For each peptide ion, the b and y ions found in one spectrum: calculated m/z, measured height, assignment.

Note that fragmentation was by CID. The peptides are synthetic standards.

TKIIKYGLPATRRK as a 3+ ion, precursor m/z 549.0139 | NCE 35
Masse 230.150 Int. 8 b2,
Masse 343.234 Int. 8 b3,
Masse 421.272 Int. 2 y7^2,
Masse 449.783 Int. 6 y8^2,
Masse 456.318 Int. 8 b4,
Masse 507.821 Int. 2 b9^2,
Masse 531.314 Int. 16 y9^2,
Masse 543.340 Int. 1 b10^2,
Masse 584.413 Int. 2 b5,
Masse 593.863 Int. 1 b11^2,
Masse 595.362 Int. 24 y10^2,
Masse 651.904 Int. 64 y11^2,
Masse 671.914 Int. 2 b12^2,
Masse 708.446 Int. 100 y12^2,
Masse 728.453 Int. 1 y6,
Masse 749.964 Int. 5 b13^2,
Masse 772.493 Int. 1 y13^2

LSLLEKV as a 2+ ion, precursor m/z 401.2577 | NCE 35
Masse 118.086 Int. 3 y1,
Masse 201.123 Int. 41 b2,
Masse 246.181 Int. 7 y2,
Masse 301.200 Int. 14 y5^2,
Masse 314.207 Int. 8 b3,
Masse 342.718 Int. 9 b6^2,
Masse 375.224 Int. 22 y3,
Masse 427.292 Int. 8 b4,
Masse 488.308 Int. 48 y4,
Masse 556.334 Int. 8 b5,
Masse 601.392 Int. 100 y5,
Masse 684.429 Int. 18 b6,
Masse 688.424 Int. 27 y6

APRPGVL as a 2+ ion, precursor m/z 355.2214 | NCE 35
Masse 132.102 Int. 32 y1,
Masse 169.097 Int. 2 b2,
Masse 231.170 Int. 2 y2,
Masse 289.674 Int. 12 b6^2,
Masse 319.703 Int. 31 y6^2,
Masse 325.198 Int. 20 b3,
Masse 385.245 Int. 22 y4,
Masse 479.272 Int. 7 b5,
Masse 541.346 Int. 8 y5,
Masse 578.341 Int. 100 b6,
Masse 638.398 Int. 4 y6

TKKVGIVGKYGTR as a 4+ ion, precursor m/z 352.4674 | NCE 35
Masse 115.579 Int. 2 b2^2,
Masse 120.086 Int. 4 b3^3,
Masse 167.098 Int. 1 y3^2,
Masse 175.119 Int. 5 y1,
Masse 208.787 Int. 1 y5^3,
Masse 209.811 Int. 1 b6^3,
Masse 227.794 Int. 2 y6^3,
Masse 229.160 Int. 3 b4^2,
Masse 230.150 Int. 8 b2,
Masse 248.629 Int. 29 y4^2,
Masse 257.671 Int. 3 b5^2,
Masse 260.817 Int. 6 y7^3,
Masse 261.841 Int. 2 b8^3,
Masse 276.167 Int. 11 y2,
Masse 298.512 Int. 8 y8^3,
Masse 304.539 Int. 9 b9^3,
Masse 312.677 Int. 8 y5^2,
Masse 314.213 Int. 15 b6^2,
Masse 317.519 Int. 4 y9^3,
Masse 333.188 Int. 53 y3,
Masse 341.188 Int. 100 y6^2,
Masse 358.245 Int. 5 b3,
Masse 358.894 Int. 4 b10^3,
Masse 363.747 Int. 4 b7^2,
Masse 377.901 Int. 2 b11^3,
Masse 390.722 Int. 62 y7^2,
Masse 392.258 Int. 9 b8^2,
Masse 393.240 Int. 42 y11^3,
Masse 411.584 Int. 5 b12^3,
Masse 435.938 Int. 46 y12^3,
Masse 447.264 Int. 17 y8^2,
Masse 456.305 Int. 30 b9^2,
Masse 475.775 Int. 33 y9^2,
Masse 496.251 Int. 33 y4,
Masse 514.335 Int. 2 b5,
Masse 525.309 Int. 13 y10^2,
Masse 589.356 Int. 8 y11^2,
Masse 624.346 Int. 2 y5,
Masse 627.419 Int. 4 b6,
Masse 681.368 Int. 5 y6,
Masse 726.487 Int. 3 b7,
Masse 783.509 Int. 1 b8

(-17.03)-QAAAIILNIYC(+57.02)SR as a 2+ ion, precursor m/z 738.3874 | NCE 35
Masse 254.114 Int. 6 b3,
Masse 262.151 Int. 9 y2,
Masse 325.151 Int. 32 b4,
Masse 422.182 Int. 54 y3,
Masse 438.235 Int. 70 b5,
Masse 463.232 Int. 1 y7^2,
Masse 519.774 Int. 2 y8^2,
Masse 551.319 Int. 82 b6,
Masse 576.316 Int. 11 y9^2,
Masse 585.245 Int. 86 y4,
Masse 611.834 Int. 4 y10^2,
Masse 647.353 Int. 4 y11^2,
Masse 664.403 Int. 54 b7,
Masse 682.871 Int. 3 y12^2,
Masse 698.329 Int. 22 y5,
Masse 778.446 Int. 7 b8,
Masse 812.372 Int. 95 y6,
Masse 891.530 Int. 92 b9,
Masse 925.456 Int. 100 y7,
Masse 1038.540 Int. 83 y8,
Masse 1054.593 Int. 40 b10,
Masse 1151.624 Int. 9 y9,
Masse 1214.624 Int. 10 b11,
Masse 1301.656 Int. 3 b12

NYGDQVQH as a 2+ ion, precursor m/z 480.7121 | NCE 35
Masse 156.077 Int. 2 y1,
Masse 278.114 Int. 29 b2,
Masse 284.135 Int. 2 y2,
Masse 335.135 Int. 3 b3,
Masse 383.204 Int. 5 y3,
Masse 423.691 Int. 14 y7^2,
Masse 450.162 Int. 5 b4,
Masse 511.262 Int. 5 y4,
Masse 578.221 Int. 2 b5,
Masse 626.289 Int. 6 y5,
Masse 677.289 Int. 2 b6,
Masse 683.311 Int. 100 y6,
Masse 805.348 Int. 2 b7

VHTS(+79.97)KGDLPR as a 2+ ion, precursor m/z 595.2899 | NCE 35
Masse 237.135 Int. 7 b2,
Masse 272.172 Int. 5 y2,
Masse 338.182 Int. 2 b3,
Masse 385.256 Int. 17 y3,
Masse 500.283 Int. 3 y4,
Masse 545.756 Int. 100 y9^2,
Masse 557.304 Int. 5 y5,
Masse 633.276 Int. 3 b5,
Masse 685.399 Int. 3 y6,
Masse 805.324 Int. 12 b7,
Masse 852.398 Int. 1 y7,
Masse 918.408 Int. 4 b8,
Masse 953.445 Int. 5 y8

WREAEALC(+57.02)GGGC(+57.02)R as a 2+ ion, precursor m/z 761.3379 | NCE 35
Masse 335.150 Int. 2 y2,
Masse 343.188 Int. 14 b2,
Masse 372.177 Int. 2 b6^2,
Masse 390.168 Int. 2 y7^2,
Masse 392.171 Int. 3 y3,
Masse 449.193 Int. 6 y4,
Masse 472.230 Int. 10 b3,
Masse 490.208 Int. 6 y9^2,
Masse 506.214 Int. 19 y5,
Masse 525.726 Int. 3 y10^2,
Masse 537.245 Int. 5 b9^2,
Masse 543.267 Int. 5 b4,
Masse 565.756 Int. 3 b10^2,
Masse 590.248 Int. 5 y11^2,
Masse 594.267 Int. 2 b11^2,
Masse 666.245 Int. 25 y6,
Masse 668.298 Int. 11 y12^2,
Masse 672.310 Int. 48 b5,
Masse 674.282 Int. 29 b12^2,
Masse 743.347 Int. 100 b6,
Masse 779.329 Int. 19 y7,
Masse 850.366 Int. 62 y8,
Masse 856.431 Int. 24 b7,
Masse 979.408 Int. 14 y9,
Masse 1016.462 Int. 13 b8,
Masse 1050.446 Int. 32 y10,
Masse 1073.483 Int. 11 b9,
Masse 1130.505 Int. 8 b10,
Masse 1179.488 Int. 40 y11,
Masse 1187.526 Int. 6 b11,
Masse 1347.557 Int. 11 b12

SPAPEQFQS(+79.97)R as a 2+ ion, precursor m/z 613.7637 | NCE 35
Masse 175.119 Int. 1 y1,
Masse 185.092 Int. 15 b2,
Masse 256.129 Int. 64 b3,
Masse 342.117 Int. 7 y2,
Masse 353.182 Int. 5 b4,
Masse 373.155 Int. 5 y5^2,
Masse 437.676 Int. 100 y6^2,
Masse 470.176 Int. 2 y3,
Masse 482.225 Int. 16 b5,
Masse 486.203 Int. 84 y7^2,
Masse 521.721 Int. 93 y8^2,
Masse 570.248 Int. 19 y9^2,
Masse 617.244 Int. 1 y4,
Masse 745.303 Int. 3 y5,
Masse 757.352 Int. 9 b7,
Masse 874.345 Int. 45 y6,
Masse 885.410 Int. 7 b8,
Masse 971.398 Int. 95 y7,
Masse 1042.435 Int. 13 y8,
Masse 1052.408 Int. 2 b9

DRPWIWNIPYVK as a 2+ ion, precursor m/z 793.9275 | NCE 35
Masse 246.181 Int. 2 y2,
Masse 272.135 Int. 3 b2,
Masse 409.245 Int. 2 y3,
Masse 484.741 Int. 3 b7^2,
Masse 506.297 Int. 39 y4,
Masse 541.283 Int. 6 b8^2,
Masse 555.267 Int. 2 b4,
Masse 589.809 Int. 5 b9^2,
Masse 619.381 Int. 4 y5,
Masse 658.364 Int. 6 y10^2,
Masse 668.352 Int. 10 b5,
Masse 671.341 Int. 3 b10^2,
Masse 720.875 Int. 2 b11^2,
Masse 733.424 Int. 3 y6,
Masse 736.414 Int. 100 y11^2,
Masse 854.431 Int. 5 b6,
Masse 919.504 Int. 9 y7,
Masse 968.474 Int. 13 b7,
Masse 1032.588 Int. 2 y8,
Masse 1081.558 Int. 60 b8,
Masse 1315.720 Int. 14 y10,
Masse 1341.674 Int. 11 b10,
Masse 1440.742 Int. 13 b11